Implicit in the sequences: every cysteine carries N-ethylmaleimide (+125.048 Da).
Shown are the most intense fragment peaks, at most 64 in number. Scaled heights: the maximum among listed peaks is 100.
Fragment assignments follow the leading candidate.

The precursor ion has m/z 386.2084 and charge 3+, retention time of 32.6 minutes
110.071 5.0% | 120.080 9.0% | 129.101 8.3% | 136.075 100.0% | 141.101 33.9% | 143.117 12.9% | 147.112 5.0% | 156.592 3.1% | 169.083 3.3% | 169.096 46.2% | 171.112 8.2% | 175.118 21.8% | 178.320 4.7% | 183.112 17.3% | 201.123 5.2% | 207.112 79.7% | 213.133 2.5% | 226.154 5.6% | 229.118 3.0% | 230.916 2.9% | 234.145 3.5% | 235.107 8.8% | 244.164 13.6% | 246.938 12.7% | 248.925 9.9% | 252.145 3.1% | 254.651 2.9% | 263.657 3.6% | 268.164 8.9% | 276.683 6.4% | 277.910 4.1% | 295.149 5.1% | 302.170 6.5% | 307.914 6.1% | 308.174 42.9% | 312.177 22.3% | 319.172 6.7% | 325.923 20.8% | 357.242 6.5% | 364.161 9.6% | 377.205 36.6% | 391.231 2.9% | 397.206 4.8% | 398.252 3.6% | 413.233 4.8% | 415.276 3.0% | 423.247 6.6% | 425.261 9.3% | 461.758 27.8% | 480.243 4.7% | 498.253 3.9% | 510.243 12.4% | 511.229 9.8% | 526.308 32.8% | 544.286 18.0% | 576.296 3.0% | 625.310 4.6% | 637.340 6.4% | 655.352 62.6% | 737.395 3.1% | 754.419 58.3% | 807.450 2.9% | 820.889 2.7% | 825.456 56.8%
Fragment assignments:
110.071 → Imm-H
136.075 → Imm-Y
141.101 → int. PA-CO
143.117 → int. AV-CO
156.592 → y_2 2+
169.096 → int. PA
171.112 → int. AV
175.118 → y_1
201.123 → int. VE-CO
207.112 → a_2
213.133 → y_3 2+
229.118 → int. VE
235.107 → b_2
254.651 → y_4-H2O 2+
263.657 → y_4 2+
268.164 → int. PAV
295.149 → y_2-NH3
308.174 → y_8 3+
312.177 → y_2
319.172 → y_5-H2O 2+
397.206 → int. PAVE
413.233 → y_7 2+
425.261 → y_3
461.758 → y_8 2+
498.253 → int. PAVET
526.308 → y_4
637.340 → y_5-H2O
655.352 → y_5
737.395 → y_6-NH3
754.419 → y_6
807.450 → y_7-H2O
825.456 → y_7
Potential peptides:
- AYPAVETIHR, confident, 99%
Modifications: none; Error: -0.2 ppm; Share of listed intensity explained: 72%; Bonds covered: 8 of 9; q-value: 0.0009; Residues the ladder does not order: A1-Y2

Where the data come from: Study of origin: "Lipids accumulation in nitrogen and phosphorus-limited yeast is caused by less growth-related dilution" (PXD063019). Organisms in this study: Yarrowia lipolytica and Rhodotorula toruloides. Experimental condition: strain: IFO0880; material: cells; method: label-free data-dependent acquisition, Orbitrap Fusion Lumos. The enzyme used for digestion was trypsin. The peptide ions were fragmented by HCD.